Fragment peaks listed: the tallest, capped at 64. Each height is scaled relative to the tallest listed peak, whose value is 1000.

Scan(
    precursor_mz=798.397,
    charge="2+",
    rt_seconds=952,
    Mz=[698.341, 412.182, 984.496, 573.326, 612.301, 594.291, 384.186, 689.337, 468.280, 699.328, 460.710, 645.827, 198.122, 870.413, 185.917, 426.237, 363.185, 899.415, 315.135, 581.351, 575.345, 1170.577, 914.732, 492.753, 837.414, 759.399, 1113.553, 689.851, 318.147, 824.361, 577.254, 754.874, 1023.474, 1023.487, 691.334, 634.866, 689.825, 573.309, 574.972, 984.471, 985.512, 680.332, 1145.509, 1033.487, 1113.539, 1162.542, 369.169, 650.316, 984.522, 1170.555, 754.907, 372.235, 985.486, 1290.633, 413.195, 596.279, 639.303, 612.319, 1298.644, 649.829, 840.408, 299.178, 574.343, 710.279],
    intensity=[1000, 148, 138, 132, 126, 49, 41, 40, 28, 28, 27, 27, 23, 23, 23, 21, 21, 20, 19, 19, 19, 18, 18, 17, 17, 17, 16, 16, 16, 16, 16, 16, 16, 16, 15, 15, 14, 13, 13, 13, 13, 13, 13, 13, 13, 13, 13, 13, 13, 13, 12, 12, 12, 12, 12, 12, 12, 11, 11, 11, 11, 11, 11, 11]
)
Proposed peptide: SLPQGEPQGEPLEKS (very strong, 99%)
Formula: C68H110N18O26; Protein match: Corneodesmosin (Cdsn, Q7TPC1); Position in protein: 547-561; Organism: Mus musculus
Interpreted peaks: 363.19 (y3), 573.33 (y5), 759.40 (y7), 984.50 (y9), 492.75 (y9++), 1113.54 (y10), 1170.56 (y11), 1298.64 (y12), 698.34 (y13++), 754.87 (y14++), 426.24 (b4), 612.30 (b6), 837.41 (b8), 1023.47 (b10), 870.41 (y8-NH3), 689.34 (y13-H2O++), 689.83 (y13-NH3++), 594.29 (b6-H2O), 691.33 (b7-H2O), 412.18 (internal-PQGE), 468.28 (internal-PLEK)

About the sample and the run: Sample species: Mus musculus. Sample preparation did not include digestion with a protease. The experiment used timsTOF HT as its mass spectrometer.